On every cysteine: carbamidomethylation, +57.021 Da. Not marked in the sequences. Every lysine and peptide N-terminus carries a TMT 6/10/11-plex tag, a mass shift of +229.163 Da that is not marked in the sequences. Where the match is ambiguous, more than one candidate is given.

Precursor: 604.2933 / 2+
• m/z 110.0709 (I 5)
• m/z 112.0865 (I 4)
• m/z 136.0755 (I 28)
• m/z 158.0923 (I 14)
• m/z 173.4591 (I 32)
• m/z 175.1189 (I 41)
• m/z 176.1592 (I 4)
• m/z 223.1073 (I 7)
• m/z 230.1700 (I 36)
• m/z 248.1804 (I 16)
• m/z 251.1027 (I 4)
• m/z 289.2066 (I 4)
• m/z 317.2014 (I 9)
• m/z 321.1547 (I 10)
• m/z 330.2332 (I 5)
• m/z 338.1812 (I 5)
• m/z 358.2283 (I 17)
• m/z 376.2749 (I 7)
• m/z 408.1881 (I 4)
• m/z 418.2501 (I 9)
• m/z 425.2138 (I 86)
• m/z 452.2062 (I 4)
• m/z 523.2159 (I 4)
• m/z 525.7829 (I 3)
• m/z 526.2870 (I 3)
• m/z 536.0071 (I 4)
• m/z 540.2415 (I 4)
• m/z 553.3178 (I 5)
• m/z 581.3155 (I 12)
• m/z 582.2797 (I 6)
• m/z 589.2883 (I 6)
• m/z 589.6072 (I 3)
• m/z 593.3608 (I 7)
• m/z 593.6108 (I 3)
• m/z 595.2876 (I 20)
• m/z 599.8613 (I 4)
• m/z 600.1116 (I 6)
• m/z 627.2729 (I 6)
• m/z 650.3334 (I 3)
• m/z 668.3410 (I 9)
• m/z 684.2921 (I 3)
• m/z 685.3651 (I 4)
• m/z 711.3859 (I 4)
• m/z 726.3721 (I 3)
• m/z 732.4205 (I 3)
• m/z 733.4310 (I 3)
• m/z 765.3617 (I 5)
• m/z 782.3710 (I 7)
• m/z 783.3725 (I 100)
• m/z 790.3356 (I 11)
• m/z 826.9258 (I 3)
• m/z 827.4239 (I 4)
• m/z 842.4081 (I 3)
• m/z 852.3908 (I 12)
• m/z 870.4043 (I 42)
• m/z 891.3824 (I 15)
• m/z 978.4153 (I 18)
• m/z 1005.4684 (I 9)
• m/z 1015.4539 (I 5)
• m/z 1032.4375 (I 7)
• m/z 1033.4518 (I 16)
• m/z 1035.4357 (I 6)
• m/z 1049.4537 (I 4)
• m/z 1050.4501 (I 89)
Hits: {"STYSDSYR": 0.99}
PTMs: only the fixed ones
Calculated monoisotopic mass: 1206.5720 Da
Error: +0.1 ppm
Bonds covered: 7 of 7
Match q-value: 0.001
Stretches of unproven order: none
Matched peaks: 783.3725 (b5), 425.2138 (y3), 870.4043 (b6), 175.1189 (y1), 230.1700 (whole tag), 136.0755 (Imm-Y), 595.2876 (prec-H2O++), 891.3824 (y7), 158.0923 (y1-NH3), 852.3908 (b6-H2O), 581.3155 (b3), 790.3356 (y6), 321.1547 (y2-NH3), 668.3410 (b4), 418.2501 (b2), 317.2014 (b1), 223.1073 (YS-CO internal), 627.2729 (y5), 1015.4539 (b7-H2O), 553.3178 (a3), 765.3617 (b5-H2O), 338.1812 (y2), 408.1881 (y3-NH3), 289.2066 (a1), 112.0865 (Imm-R-NH3), 540.2415 (y4), 251.1027 (YS internal), 523.2159 (y4-NH3), 842.4081 (a6), 650.3334 (b4-H2O)

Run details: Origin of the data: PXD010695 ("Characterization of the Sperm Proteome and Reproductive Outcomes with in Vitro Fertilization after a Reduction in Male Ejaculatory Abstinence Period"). The specimen is from Homo sapiens. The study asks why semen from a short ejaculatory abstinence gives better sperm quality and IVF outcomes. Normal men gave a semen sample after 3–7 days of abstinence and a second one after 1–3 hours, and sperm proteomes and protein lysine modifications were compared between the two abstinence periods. Sample conditions: material: sperm from semen; clinical group: normal. The digesting enzyme was trypsin. Fragment spectra were generated by HCD and measured on Orbitrap Fusion.